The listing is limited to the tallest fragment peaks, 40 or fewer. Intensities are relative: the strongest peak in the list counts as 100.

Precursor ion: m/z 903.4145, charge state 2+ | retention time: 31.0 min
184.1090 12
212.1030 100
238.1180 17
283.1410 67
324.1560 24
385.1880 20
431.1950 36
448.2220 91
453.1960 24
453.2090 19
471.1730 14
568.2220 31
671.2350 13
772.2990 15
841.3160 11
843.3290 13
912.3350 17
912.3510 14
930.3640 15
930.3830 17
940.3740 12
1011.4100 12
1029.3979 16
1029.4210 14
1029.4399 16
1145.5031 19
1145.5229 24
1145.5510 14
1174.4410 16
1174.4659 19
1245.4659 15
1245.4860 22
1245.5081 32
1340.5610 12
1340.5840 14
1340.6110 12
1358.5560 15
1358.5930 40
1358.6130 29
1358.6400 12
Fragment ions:
283.1410,internal PNA
324.1560,internal PPE
431.1950,y4-NH3
448.2220,y4
453.1960,internal PPEE
471.1730,internal PEED
568.2220,internal PPEED
671.2350,internal PPEEDC
843.3290,b8
912.3350,b9-H2O
930.3640,b9
1011.4100,b10-H2O
1029.4210,b10
1245.4860,b12
1340.5610,b13-H2O
1358.5930,b13
Candidate: APPEEDCTSVTDLPNAF (fairly confident, 90%)
Mods: none
Molecular formula: C77H116N18O30S
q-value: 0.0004
Observed mass: 1804.814 Da

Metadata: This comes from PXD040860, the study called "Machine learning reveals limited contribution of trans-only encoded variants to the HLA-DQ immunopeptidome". Biological source: Homo sapiens. Conditions of this sample: run type: fraction series; strain: IHW09060; material: HLA-homozygous B lymphoblastoid cells; medium: RPMI with 15% fetal bovine serum and sodium pyruvate; extract: HLA-DQ-bound peptides (SPVL3 antibody affinity eluate); fraction: RP-HPLC fraction 23. The peptides were analyzed without enzymatic digestion. Measured on TripleTOF 5600.